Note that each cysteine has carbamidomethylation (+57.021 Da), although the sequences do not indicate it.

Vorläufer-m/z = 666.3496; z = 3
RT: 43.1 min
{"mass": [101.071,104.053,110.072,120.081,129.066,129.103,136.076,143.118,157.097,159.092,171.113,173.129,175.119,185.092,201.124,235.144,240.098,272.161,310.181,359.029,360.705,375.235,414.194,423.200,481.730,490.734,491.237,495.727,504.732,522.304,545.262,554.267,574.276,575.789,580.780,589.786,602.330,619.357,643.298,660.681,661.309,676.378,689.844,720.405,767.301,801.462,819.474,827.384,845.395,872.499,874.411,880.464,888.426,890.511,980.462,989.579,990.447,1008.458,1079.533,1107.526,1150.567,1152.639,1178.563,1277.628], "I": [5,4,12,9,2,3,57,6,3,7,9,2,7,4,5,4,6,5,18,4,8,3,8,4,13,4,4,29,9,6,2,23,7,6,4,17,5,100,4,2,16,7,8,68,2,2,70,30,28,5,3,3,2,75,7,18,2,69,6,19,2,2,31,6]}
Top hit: RSGLCSPSYVAVTPFSLR
Match confidence: high
Mods: only the fixed ones | Molecular formula: C88H141N25O26S | Error: +3.5 ppm | Explained intensity: 90% | Cleavages seen: 11 of 17 | Protein: Myc proto-oncogene protein (MYC, P01106) | Observed mass: 1996.027 Da | Order not fixed by the main ion series: R1-C5, P7-S8, S16-L17
Matched peaks:
y1+ +R	175.119
y3+ +SL	375.235
y4+ +F	522.304
y5+ +P	619.357
y5++	310.181
y6+ +T	720.405
y6++	360.705
y7+ +V	819.474
y8+ +A	890.511
y9+ +V	989.579
y10+ +Y	1152.639
b5+	574.276
b6+ +S	661.309
b8+ +PS	845.395
b8++	423.200
b9+ +Y	1008.458
b9++	504.732
b10+ +V	1107.526
b10++	554.267
b11+ +A	1178.563
b11++	589.786
b12+ +V	1277.628
b13++ +T	689.844
y5-NH3+	602.330
y7-H2O+	801.462
y8-H2O+	872.499
b6-H2O+	643.298
b8-H2O+	827.384
b8-H2O++	414.194
b9-H2O+	990.447
b9-H2O++	495.727
b10-H2O++	545.262
b11-H2O++	580.780
a9+	980.462
a10+	1079.533
a11+	1150.567
internal GL-CO	143.118
internal SP-CO	157.097
internal GL	171.113
internal VT-CO	173.129
internal SP	185.092
internal VT	201.124
internal AVT	272.161
imm. F	120.081
imm. Y	136.076

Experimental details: Taxonomy: Homo sapiens. Sample details: strain: U2OS; material: cells; method: Q Exactive HF; fraction: F6. The digesting enzyme was trypsin. Fragmentation method: HCD.